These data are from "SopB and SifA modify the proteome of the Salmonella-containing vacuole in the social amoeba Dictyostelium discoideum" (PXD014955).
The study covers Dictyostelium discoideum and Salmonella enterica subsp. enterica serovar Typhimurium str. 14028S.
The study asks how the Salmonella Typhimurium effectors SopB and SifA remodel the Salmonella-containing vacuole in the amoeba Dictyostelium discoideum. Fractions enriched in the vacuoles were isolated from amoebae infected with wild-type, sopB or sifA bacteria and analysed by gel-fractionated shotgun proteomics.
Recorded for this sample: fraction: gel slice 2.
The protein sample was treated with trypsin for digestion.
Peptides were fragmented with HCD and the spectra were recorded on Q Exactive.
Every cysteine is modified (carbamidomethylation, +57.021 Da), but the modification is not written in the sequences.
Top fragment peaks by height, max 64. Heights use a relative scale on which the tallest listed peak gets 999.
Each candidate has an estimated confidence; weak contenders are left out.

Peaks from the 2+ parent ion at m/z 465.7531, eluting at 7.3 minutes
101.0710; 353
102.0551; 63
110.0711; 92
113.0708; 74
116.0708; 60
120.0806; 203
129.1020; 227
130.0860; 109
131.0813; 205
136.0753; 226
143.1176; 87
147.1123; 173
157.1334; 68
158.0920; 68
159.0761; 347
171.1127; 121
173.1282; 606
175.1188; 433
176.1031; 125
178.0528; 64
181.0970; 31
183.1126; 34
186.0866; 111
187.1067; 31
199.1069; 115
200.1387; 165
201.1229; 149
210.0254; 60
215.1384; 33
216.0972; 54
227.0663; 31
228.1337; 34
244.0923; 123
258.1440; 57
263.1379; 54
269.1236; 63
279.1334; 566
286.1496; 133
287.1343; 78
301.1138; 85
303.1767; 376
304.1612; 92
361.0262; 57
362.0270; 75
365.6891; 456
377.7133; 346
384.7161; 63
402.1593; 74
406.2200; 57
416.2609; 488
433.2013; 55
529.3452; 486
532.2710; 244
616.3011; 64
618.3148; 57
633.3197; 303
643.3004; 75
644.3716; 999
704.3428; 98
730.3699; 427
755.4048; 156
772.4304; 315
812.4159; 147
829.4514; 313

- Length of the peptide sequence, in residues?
  8 amino acid residues.

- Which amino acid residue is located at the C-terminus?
  It is arginine (R).

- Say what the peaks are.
  y5	644.3716
y3	416.2609
y4	529.3452
y1	175.1188
y2	303.1767
immonium Q	101.0710
b2	159.0761
y6-18^2	377.7133
y6	772.4304
y7	829.4514
a2	131.0813
y6-17	755.4048
y2-17	286.1496
internal QD	244.0923
internal GQ	186.0866
internal GQD	301.1138
b3	287.1343
b4	402.1593
y1-17	158.0920
b3-18	269.1236
y7-18^2	406.2200
internal QD-28	216.0972

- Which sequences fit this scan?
  TGQDLLQR
Est. probability: 99%
Could also be: n/a